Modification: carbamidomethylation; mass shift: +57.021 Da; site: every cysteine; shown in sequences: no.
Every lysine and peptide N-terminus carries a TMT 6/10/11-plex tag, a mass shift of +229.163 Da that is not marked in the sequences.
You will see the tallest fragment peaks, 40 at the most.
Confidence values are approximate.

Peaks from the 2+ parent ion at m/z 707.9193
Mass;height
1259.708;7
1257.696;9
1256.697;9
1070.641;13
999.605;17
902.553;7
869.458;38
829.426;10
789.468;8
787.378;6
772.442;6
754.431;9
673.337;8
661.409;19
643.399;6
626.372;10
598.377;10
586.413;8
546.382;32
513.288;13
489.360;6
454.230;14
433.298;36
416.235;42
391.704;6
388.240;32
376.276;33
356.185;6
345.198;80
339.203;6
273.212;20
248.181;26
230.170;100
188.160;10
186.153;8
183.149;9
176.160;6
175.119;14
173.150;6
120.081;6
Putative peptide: DAPLQDIGK (99%)
Elemental formula: C57[13C]8H109N13[15N]2O19
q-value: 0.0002
Source protein: RNA-binding protein NOB1 (Nob1, Q6VEU1)
Location: 17-25
Protein's organism: Rattus norvegicus
Precursor neutral mass: 1413.824 Da
Stretches of unproven order: none
Fragment annotation:
230.170 intact tag
345.198 b1+
416.235 b2+
869.458 b6+
433.298 y2+
376.276 y1+
546.382 y3+
388.240 a2+
661.409 y4+
999.605 y7+
454.230 internal PLQD
1070.641 y8+
513.288 b3+
626.372 b4+
598.377 a4+
754.431 b5+
789.468 y5+
902.553 y6+
339.203 internal PLQ
643.399 y4-H2O+
772.442 y5-NH3+

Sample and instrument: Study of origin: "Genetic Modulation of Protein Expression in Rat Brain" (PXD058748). Sample species: Rattus norvegicus. Recorded for this sample: material: whole brain. Digestion enzyme: trypsin. Fragment spectra were generated by HCD and measured on Orbitrap Fusion.